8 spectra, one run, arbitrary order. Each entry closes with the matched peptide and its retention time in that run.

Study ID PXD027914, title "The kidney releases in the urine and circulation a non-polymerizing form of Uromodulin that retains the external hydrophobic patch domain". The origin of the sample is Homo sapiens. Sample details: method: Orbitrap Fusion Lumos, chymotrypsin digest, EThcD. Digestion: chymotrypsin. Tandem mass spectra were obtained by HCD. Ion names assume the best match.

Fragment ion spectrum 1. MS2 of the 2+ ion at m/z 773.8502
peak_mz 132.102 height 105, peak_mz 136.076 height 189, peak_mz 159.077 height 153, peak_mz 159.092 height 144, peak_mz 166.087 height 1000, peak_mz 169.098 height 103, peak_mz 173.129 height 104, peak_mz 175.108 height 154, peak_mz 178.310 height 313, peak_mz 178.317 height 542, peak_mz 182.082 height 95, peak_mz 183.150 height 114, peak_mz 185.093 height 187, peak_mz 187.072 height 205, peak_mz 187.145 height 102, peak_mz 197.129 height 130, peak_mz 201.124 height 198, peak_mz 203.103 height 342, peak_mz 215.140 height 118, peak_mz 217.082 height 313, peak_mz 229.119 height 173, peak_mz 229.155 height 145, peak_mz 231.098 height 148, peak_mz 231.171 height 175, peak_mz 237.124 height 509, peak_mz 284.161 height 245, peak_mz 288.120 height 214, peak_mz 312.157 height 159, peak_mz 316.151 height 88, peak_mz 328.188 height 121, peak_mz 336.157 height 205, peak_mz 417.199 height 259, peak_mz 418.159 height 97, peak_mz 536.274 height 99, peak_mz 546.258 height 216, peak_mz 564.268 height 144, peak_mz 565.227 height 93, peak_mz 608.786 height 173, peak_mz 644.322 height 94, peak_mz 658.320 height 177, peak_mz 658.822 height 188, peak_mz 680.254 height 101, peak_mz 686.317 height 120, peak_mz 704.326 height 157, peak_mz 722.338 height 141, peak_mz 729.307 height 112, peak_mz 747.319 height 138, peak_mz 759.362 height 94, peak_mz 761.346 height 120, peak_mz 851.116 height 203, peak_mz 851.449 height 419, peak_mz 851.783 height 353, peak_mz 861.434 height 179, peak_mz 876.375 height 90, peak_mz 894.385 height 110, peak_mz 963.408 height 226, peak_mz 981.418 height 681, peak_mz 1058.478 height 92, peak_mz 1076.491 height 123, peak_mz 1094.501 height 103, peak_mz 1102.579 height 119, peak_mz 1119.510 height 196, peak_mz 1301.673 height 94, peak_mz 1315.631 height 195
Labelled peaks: y1 +F 166.087; y2 +A 237.124; b2 +TT 203.103; b4 +VD 417.199; b5 +F 564.268; b7 +GT 722.338; b10 +GSN[Deamidated] 981.418; b11 +I 1094.501; b2-H2O 185.093; b3-H2O 284.161; b5-H2O 546.258; b7-H2O 704.326; b8-H2O 761.346; b10-H2O 963.408; b11-H2O 1076.491; a2 175.108; a5 536.274; int(TDA) 288.120; int(TVD) 316.151
Sequence: TTVDFGTGSN[Deamidated]ITDAF
Assignment confidence: 95%
tR = 121.6 min

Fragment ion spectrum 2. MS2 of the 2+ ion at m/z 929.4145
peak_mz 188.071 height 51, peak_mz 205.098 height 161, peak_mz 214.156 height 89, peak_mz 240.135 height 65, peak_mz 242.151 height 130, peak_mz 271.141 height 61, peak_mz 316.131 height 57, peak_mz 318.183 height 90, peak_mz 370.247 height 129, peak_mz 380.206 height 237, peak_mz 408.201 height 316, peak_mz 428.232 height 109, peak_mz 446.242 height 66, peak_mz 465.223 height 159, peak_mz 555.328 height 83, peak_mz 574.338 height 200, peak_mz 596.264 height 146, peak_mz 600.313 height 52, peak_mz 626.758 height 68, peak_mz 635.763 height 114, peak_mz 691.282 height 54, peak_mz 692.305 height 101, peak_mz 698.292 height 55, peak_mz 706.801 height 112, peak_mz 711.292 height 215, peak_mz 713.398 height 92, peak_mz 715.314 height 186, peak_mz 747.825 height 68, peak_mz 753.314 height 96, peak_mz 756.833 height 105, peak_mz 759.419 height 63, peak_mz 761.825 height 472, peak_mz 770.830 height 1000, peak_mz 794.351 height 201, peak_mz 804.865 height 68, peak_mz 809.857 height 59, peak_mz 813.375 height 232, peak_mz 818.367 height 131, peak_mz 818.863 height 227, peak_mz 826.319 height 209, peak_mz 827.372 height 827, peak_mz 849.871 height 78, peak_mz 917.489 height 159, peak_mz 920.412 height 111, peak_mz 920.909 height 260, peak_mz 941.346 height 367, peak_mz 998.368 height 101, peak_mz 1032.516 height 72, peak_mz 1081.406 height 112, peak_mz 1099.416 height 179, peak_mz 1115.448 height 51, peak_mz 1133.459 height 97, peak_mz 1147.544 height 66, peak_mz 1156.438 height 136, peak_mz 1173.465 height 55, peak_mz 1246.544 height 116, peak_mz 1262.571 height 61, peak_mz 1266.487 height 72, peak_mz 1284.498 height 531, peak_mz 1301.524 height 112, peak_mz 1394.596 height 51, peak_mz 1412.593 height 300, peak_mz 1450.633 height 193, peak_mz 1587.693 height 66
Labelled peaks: y1 +W 205.098; y2 +I 318.183; y3 +Q 446.242; y4 +K 574.338; y6 +GQ 759.419; y8 +GT 917.489; y9 +D 1032.516; y10 +D 1147.544; y11 +D 1262.571; y13 +GM 1450.633; y14 +H 1587.693; y14++ 794.351; b3 +AAQ 271.141; b4 +H 408.201; b5 +G 465.223; b6 +M 596.264; b7 +D 711.292; b8 +D 826.319; b9 +D 941.346; b10 +G 998.368; b11 +T 1099.416; b12 +G 1156.438; b13 +Q 1284.498; b14 +K 1412.593; b14++ 706.801; b15++ +Q 770.830; b16++ +I 827.372; y3-H2O 428.232; y15-NH3++ 849.871; b11-H2O 1081.406; b13-H2O 1266.487; b14-NH3++ 698.292; b15-H2O++ 761.825; b16-H2O++ 818.367; b16-NH3++ 818.863; a4 380.206; prec-H2O++ 920.412; prec-NH3++ 920.909; int(QI-CO) 214.156; int(QI) 242.151; int(KQI) 370.247
Sequence: AAQHGMDDDGTGQKQIW
Assignment confidence: 99%
tR = 32.1 min

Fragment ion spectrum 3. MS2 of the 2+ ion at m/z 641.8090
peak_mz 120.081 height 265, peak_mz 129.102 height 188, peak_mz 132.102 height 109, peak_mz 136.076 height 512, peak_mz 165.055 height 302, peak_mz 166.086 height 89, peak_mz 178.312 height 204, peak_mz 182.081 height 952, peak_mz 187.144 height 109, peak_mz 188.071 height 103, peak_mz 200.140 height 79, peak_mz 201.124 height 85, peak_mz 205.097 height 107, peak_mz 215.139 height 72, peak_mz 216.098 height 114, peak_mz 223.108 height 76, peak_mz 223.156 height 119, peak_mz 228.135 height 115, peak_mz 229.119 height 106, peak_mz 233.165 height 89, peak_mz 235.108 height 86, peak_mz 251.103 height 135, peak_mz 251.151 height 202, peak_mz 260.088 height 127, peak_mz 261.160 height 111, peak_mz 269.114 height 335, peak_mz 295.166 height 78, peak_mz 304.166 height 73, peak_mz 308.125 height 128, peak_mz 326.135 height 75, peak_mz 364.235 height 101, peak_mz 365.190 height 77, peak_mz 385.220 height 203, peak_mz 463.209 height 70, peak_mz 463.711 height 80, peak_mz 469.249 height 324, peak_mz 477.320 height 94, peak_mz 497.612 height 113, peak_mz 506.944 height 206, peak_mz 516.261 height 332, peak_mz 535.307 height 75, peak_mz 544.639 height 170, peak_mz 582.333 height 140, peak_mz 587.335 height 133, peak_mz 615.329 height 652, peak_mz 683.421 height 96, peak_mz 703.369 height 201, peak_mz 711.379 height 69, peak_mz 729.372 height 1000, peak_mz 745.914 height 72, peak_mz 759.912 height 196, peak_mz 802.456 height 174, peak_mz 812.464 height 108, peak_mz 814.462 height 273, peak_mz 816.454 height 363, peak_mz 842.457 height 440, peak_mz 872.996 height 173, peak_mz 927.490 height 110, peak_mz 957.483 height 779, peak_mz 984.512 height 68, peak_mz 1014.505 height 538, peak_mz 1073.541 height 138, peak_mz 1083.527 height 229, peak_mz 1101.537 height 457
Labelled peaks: y1 +Y 182.081; y2 +S 269.114; y3 +G 326.135; b3 +RID 385.220; b4 +M 516.261; b5 +V 615.329; b6 +N 729.372; b6++ 365.190; b7 +L 842.457; b8 +D 957.483; b9 +G 1014.505; b10 +S 1101.537; y2-H2O 251.103; y3-H2O 308.125; b10-H2O 1083.527; a5 587.335; a7 814.462; a10 1073.541; int(NL-CO) 200.140; int(ID-CO) 201.124; int(NL) 228.135; int(ID) 229.119; int(DGS) 260.088; immonium Y 136.076
Sequence: RIDMVNLDGSY
Assignment confidence: 99%
tR = 74.4 min

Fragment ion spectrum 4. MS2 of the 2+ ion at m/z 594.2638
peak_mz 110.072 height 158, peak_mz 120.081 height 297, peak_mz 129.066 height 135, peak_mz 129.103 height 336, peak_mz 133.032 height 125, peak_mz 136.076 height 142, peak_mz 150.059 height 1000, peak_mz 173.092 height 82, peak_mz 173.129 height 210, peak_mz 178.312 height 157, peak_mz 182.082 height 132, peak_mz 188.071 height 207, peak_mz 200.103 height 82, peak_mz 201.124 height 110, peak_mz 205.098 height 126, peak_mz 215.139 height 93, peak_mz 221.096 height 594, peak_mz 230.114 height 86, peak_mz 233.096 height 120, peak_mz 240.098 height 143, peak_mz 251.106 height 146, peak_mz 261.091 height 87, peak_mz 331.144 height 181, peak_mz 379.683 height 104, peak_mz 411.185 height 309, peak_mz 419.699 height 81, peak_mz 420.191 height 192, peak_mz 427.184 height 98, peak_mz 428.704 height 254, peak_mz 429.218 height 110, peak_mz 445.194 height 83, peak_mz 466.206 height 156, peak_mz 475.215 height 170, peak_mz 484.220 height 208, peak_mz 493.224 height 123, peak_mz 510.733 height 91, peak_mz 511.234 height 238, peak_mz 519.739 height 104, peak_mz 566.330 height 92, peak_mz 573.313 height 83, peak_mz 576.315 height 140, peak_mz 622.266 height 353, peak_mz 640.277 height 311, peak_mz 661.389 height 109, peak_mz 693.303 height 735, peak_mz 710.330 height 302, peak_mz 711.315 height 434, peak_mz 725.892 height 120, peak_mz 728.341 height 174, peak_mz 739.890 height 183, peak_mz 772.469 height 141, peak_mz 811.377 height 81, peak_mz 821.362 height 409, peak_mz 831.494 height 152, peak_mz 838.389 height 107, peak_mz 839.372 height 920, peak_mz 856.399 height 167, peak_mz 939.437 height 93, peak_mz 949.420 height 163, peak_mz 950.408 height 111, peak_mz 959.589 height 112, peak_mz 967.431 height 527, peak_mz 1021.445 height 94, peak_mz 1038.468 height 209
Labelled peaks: y1 +M 150.059; y2 +A 221.096; b2 +EM 261.091; b4 +IH 511.234; b5 +E 640.277; b6 +A 711.315; b7 +Q 839.372; b7++ 420.191; b8 +Q 967.431; b8++ 484.220; b9 +A 1038.468; b9++ 519.739; y3-H2O 331.144; b4-H2O 493.224; b5-H2O 622.266; b6-H2O 693.303; b7-H2O 821.362; b7-H2O++ 411.185; b8-H2O 949.420; b8-NH3 950.408; b8-H2O++ 475.215; b9-NH3 1021.445; b9-H2O++ 510.733; a2 233.096; a7 811.377; a8 939.437; int(AQ) 200.103; int(HEAQ) 466.206; immonium H 110.072
Sequence: EMIHEAQQAM
Assignment confidence: 99%
tR = 30.3 min

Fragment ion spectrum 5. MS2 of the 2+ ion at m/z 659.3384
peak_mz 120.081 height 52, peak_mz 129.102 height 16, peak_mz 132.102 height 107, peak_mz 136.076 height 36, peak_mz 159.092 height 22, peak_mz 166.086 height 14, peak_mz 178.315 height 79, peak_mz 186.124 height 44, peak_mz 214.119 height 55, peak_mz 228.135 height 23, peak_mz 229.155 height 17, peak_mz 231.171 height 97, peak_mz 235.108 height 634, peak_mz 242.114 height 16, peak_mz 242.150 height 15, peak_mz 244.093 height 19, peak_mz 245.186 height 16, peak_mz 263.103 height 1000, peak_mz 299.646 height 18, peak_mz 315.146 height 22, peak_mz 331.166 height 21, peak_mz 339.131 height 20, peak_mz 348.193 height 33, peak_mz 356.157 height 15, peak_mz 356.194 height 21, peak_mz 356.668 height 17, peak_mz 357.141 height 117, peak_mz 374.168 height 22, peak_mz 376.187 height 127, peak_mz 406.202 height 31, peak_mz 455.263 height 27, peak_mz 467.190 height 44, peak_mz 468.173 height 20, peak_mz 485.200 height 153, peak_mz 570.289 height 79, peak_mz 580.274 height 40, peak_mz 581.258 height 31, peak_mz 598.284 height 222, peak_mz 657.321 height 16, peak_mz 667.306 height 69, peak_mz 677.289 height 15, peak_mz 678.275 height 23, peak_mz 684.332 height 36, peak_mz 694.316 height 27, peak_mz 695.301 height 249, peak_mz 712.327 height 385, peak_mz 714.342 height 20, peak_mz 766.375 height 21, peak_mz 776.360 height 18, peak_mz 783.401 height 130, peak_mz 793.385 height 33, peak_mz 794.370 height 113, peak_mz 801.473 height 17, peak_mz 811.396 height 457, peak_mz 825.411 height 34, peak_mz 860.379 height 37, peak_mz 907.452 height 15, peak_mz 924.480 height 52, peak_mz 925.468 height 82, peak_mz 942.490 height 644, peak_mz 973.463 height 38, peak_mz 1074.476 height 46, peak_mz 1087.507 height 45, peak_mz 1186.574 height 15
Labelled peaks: y1 +I 132.102; y2 +V 231.171; y9 942.490; b2 +DF 263.103; b3 +I 376.187; b8 860.379; b9 +L 973.463; b10 +N 1087.507; b11 +V 1186.574; y9-H2O 924.480; y9-NH3 925.468; a2 235.108; a3 348.193; int(NV-CO) 186.124; int(NV) 214.119; int(LN) 228.135; int(PGS) 242.114; int(QL) 242.150; int(DQ) 244.093; int(QLN) 356.194; int(PGSD) 357.141; int(QLNV) 455.263; int(PGSDQ) 485.200; int(PGSDQL) 598.284; immonium F 120.081
Sequence: DFIPGSDQLNVI
Assignment confidence: 99%
tR = 132.3 min

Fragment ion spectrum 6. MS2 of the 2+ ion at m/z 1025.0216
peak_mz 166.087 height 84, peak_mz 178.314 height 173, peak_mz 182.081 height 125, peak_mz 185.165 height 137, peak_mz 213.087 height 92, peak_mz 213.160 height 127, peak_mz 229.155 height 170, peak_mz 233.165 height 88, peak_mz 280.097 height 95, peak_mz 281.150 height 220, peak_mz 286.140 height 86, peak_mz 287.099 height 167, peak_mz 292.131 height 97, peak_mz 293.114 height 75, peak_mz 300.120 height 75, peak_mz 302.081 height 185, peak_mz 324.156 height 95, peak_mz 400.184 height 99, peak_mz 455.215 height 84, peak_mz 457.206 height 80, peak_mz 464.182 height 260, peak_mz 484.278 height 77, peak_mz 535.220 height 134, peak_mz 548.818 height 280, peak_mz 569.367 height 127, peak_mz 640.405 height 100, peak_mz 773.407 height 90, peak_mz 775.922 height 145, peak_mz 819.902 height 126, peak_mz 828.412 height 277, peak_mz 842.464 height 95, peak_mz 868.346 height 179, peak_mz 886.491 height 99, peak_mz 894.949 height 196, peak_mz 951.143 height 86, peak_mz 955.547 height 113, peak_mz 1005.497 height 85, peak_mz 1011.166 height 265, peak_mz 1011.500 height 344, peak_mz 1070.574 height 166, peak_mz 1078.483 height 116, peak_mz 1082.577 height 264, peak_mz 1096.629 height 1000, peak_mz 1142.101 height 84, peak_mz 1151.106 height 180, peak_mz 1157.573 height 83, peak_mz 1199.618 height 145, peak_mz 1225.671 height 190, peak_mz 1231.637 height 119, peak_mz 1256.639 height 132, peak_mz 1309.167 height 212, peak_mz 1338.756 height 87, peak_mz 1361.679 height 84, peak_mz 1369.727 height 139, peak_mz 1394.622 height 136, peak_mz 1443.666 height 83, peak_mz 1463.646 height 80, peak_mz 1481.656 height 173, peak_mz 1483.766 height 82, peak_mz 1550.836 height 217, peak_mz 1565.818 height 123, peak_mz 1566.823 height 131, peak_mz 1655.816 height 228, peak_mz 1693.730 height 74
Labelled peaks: y1 +Y 182.081; y2 +V 281.150; b2 +VI 213.160; b5 +KLN[Deamidated] 569.367; b6 +A 640.405; b8 +SD 842.464; b9 +L 955.547; b10 +D 1070.574; b11 +E 1199.618; b12 +G 1256.639; b13 +L 1369.727; b14 +N 1483.766; b16 +GD 1655.816; b16++ 828.412; y14-NH3 1463.646; b16-NH3++ 819.902; a2 185.165; int(GDI) 286.140; int(NGD) 287.099; int(LNGD) 400.184
Sequence: VIKLN[Deamidated]ASDLDEGLNGDIVY
Assignment confidence: 98%
tR = 129.4 min

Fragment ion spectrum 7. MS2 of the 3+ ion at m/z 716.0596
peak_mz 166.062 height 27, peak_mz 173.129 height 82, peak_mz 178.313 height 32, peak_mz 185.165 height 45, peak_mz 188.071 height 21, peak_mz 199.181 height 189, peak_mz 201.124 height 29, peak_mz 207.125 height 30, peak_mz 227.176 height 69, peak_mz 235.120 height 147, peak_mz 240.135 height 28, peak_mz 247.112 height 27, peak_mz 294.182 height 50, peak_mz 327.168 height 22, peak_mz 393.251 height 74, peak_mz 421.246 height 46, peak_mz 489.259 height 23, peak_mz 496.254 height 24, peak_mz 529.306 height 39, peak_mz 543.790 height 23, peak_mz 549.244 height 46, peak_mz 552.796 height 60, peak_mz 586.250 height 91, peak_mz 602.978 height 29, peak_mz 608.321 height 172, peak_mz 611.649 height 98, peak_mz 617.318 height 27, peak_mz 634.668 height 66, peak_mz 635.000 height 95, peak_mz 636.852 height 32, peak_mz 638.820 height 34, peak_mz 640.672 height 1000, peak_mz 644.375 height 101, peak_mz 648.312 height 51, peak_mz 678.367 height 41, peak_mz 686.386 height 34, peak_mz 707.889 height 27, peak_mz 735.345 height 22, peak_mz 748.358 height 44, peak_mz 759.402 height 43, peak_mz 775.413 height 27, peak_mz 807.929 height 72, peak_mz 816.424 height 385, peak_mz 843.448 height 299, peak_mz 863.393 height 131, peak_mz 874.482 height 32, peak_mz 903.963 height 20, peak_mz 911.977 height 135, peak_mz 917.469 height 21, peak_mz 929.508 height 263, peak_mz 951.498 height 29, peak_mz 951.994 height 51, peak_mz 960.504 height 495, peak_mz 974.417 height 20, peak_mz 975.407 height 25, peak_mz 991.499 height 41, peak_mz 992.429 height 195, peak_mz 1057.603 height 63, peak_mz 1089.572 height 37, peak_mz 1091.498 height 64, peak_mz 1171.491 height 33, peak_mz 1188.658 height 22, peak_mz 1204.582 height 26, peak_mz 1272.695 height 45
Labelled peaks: y5 644.375; y6 +D 759.402; y7 +G 816.424; y8 +I 929.508; y9 +K 1057.603; y9++ 529.306; y11 +SQ 1272.695; y11++ 636.852; y12++ +V 686.386; y14++ +NE 807.929; y15++ +A 843.448; y16++ +H 911.977; y16+++ 608.321; y17++ +P 960.504; y17+++ 640.672; y18+++ +L 678.367; b2 +LL 227.176; b7 775.413; b8 +V 874.482; b10 +SQ 1089.572; y17-H2O++ 951.498; y17-NH3++ 951.994; a2 199.181; int(PH-CO) 207.125; int(PH) 235.120; int(PHANE) 549.244; int(PHANEV) 648.312
Sequence: LLPHANEVSQKIGDNLREL
Assignment confidence: 99%
tR = 80.9 min

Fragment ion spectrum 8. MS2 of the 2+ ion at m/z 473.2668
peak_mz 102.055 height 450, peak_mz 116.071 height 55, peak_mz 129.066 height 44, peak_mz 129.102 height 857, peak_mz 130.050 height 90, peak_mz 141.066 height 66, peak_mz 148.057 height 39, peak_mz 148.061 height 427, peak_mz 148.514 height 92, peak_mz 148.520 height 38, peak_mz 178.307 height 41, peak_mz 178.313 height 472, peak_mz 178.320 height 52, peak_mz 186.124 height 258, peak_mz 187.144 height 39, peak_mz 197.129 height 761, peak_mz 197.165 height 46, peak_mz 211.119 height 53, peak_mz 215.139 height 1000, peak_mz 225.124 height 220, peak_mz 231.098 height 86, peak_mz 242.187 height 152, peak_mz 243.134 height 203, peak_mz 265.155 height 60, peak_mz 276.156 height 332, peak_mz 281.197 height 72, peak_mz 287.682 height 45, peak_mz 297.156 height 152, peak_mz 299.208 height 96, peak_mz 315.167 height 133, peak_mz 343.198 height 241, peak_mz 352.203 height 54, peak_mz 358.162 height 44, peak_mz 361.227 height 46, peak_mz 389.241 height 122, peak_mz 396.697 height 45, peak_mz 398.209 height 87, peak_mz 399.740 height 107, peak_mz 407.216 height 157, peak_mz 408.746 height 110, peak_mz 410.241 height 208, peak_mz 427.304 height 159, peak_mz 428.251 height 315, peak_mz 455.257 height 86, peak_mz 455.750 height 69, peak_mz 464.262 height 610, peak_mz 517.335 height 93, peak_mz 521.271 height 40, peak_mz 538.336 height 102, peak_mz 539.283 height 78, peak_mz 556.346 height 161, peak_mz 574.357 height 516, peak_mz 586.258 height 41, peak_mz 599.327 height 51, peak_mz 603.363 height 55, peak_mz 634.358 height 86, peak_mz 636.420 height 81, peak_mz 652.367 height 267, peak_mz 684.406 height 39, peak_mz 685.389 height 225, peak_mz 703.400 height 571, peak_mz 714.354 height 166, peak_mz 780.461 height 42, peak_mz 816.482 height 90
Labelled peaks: y1 +E 148.061; y2 +K 276.156; y3 +I 389.241; y4 +K 517.335; y5 +G 574.357; y5++ 287.682; y6 +E 703.400; y6++ 352.203; y7 +L 816.482; y7++ 408.746; b2 +EL 243.134; b7++ 399.740; y1-H2O 130.050; y5-H2O 556.346; y6-H2O 685.389; y6-H2O++ 343.198; b2-H2O 225.124; b5-H2O 539.283; b6-H2O 652.367; b7-H2O 780.461; a1 102.055; a2 215.139; prec-H2O++ 464.262; int(GK) 186.124; int(KI) 242.187; int(EGK-H2O) 297.156; int(GKI) 299.208; int(EGK) 315.167; int(GKIK) 427.304; int(LEGK) 428.251
Sequence: ELEGKIKE
Assignment confidence: 99%
tR = 10.7 min